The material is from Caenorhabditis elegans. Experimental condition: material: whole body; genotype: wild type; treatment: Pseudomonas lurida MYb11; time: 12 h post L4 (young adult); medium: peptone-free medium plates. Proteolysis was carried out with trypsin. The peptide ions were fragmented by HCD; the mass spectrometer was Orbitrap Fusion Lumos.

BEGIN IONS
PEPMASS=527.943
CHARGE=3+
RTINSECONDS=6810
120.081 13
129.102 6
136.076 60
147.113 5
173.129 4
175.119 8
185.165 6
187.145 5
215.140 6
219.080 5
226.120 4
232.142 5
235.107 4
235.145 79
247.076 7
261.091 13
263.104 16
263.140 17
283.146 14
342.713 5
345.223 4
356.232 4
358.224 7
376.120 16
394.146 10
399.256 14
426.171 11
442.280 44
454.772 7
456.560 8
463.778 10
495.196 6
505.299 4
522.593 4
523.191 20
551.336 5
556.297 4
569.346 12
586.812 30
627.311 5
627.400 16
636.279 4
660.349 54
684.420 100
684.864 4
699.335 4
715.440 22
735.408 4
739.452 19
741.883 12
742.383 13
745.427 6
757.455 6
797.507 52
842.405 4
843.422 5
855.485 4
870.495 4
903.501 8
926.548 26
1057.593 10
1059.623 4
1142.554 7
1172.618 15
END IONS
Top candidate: VYFDMEIGGKPIGR, near certain, 99%
Modifications: none
Cleavages seen: 12 of 13
Protein match: Peptidyl-prolyl cis-trans isomerase 5 (cyn-5, P52013)
Residues: 31-44
Organism: Caenorhabditis elegans
Precursor neutral mass: 1580.807 Da
Fragment matches: 120.081: imm. F, 136.076: imm. Y, 175.119: y1, 219.080: internal DM-CO, 232.142: y2, 235.145: a2, 247.076: internal DM, 261.091: internal ME, 263.104: internal FD, 263.140: b2, 342.713: y7^2, 345.223: y3, 356.232: internal IGGK, 376.120: internal DME, 394.146: internal FDM, 399.256: y8^2, 426.171: internal YFD, 442.280: y4, 454.772: y9-H2O^2, 463.778: y9^2, 523.191: internal FDME, 586.812: y11^2, 627.400: y6, 660.349: y12^2, 684.420: y7, 741.883: y13^2, 742.383: y13^2 isotope, 797.507: y8, 926.548: y9, 1057.593: y10, 1172.618: y11